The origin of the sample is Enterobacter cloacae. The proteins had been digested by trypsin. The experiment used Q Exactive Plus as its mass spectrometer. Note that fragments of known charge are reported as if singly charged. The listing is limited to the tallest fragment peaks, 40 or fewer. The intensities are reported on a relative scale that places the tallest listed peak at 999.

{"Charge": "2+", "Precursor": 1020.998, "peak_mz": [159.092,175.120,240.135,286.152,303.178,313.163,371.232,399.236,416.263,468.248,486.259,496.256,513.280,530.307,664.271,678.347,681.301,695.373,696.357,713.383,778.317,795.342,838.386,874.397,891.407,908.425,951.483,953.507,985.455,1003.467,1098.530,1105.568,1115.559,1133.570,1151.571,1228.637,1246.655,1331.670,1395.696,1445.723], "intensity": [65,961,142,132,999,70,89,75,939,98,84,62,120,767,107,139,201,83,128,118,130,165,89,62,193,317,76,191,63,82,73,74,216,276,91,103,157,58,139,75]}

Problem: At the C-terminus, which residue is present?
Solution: Arginine (R).

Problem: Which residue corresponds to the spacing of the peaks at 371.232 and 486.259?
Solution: A residue mass of 115.027, that of aspartate (D), matches the observed gap of 115.027.

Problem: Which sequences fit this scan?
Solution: EKLDNLC(cam)FIINC(triox)NLQR (strong)

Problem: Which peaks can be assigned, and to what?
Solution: 175.120 -> y1, 303.178 -> y2, 416.263 -> y3, 530.307 -> y4, 681.301 -> y5, 795.342 -> y6, 908.425 -> y7, 371.232 -> b3, 486.259 -> b4, 713.383 -> b6, 1133.570 -> b9, 1246.655 -> b10, 286.152 -> y2-NH3, 399.236 -> y3-NH3, 513.280 -> y4-NH3, 664.271 -> y5-NH3, 778.317 -> y6-NH3, 891.407 -> y7-NH3, 240.135 -> b2-H2O, 468.248 -> b4-H2O, 695.373 -> b6-H2O, 696.357 -> b6-NH3, 1003.467 -> b8-NH3, 1115.559 -> b9-H2O, 1228.637 -> b10-H2O, 1105.568 -> a9

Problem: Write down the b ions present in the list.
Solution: b3, b4, b6, b9 and b10.

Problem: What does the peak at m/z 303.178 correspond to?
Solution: The peak at m/z 303.178 is the ion y2, which here means the last 2 residues (QR), charge 1+.

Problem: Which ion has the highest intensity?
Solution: That's y2 at m/z 303.178, in other words the last 2 residues (QR), charge 1+.

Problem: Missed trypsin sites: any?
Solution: After K2; 1 in total.